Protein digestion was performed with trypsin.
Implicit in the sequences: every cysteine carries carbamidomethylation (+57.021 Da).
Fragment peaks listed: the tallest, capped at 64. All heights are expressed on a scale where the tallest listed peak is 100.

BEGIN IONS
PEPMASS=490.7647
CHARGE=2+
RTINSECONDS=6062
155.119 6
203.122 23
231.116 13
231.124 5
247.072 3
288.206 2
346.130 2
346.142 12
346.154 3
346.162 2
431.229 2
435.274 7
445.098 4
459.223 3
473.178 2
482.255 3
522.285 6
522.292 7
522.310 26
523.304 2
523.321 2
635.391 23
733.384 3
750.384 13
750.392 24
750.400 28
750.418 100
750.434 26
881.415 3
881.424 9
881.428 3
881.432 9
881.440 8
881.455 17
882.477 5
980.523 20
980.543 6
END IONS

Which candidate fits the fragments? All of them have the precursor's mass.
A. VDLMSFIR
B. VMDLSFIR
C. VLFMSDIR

The answer is B.

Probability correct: 0.99
Annotated peaks:
m/z 288.21: y2
m/z 435.27: y3
m/z 522.31: y4
m/z 635.39: y5
m/z 750.42: y6
m/z 881.46: y7
m/z 231.12: b2
m/z 346.14: b3
m/z 459.22: b4
m/z 733.38: y6-NH3
m/z 203.12: a2
m/z 482.26: precursor-NH3++
m/z 980.52: precursor